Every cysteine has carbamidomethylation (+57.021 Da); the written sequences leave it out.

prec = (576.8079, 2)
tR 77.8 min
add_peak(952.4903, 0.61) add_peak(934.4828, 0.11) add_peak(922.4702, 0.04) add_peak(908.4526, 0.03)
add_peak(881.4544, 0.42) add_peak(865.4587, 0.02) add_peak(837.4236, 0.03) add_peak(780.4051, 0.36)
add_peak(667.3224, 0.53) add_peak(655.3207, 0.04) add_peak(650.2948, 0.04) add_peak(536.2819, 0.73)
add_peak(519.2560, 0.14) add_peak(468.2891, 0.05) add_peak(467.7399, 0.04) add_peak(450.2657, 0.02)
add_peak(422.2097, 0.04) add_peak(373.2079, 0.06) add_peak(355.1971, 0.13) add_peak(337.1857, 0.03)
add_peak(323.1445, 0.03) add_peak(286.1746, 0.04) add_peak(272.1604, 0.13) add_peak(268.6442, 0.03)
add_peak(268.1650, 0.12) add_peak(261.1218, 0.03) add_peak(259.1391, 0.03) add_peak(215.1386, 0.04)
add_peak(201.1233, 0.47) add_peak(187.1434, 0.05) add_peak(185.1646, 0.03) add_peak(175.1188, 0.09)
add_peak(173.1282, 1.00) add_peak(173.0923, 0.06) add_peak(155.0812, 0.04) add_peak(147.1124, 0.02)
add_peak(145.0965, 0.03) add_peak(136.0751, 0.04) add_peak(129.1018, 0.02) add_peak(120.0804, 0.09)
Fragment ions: 175.1188 y1, 536.2819 y4, 667.3224 y5, 780.4051 y6, 881.4544 y7, 952.4903 y8, 201.1233 b2, 272.1604 b3, 373.2079 b4, 259.1391 y2-NH3, 519.2560 y4-NH3, 650.2948 y5-NH3, 934.4828 y8-H2O, 467.7399 y8-H2O(2+), 355.1971 b4-H2O, 173.1282 a2, 145.0965 internal AT-CO, 155.0812 internal AT-H2O, 173.0923 internal AT, 187.1434 internal TL-CO, 215.1386 internal TL, 261.1218 internal PY, 268.1650 internal LAT-H2O, 286.1746 internal LAT, 136.0751 imm Y
Ranking: {"SLATLMPYTR": 0.99}
Modified residues: none; Elemental formula: C51H85N13O15S; Mass error: +0.3 ppm; Matched intensity: 91%; Bond coverage: 6 of 9; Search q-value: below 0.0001; Taxon: Homo sapiens; Specificity: one end was not made by the enzyme; Stretches of unproven order: S1-L2, P7-T9

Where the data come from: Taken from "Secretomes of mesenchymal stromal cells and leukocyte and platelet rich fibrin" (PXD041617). The sample was sourced from Homo sapiens. Experimental condition: material: L-PRF conditioned medium; extract: conditioned medium, 3 kDa ultrafiltration. Proteins were cut into peptides with trypsin. Spectra were acquired by HCD fragmentation; the instrument was LTQ Orbitrap Elite.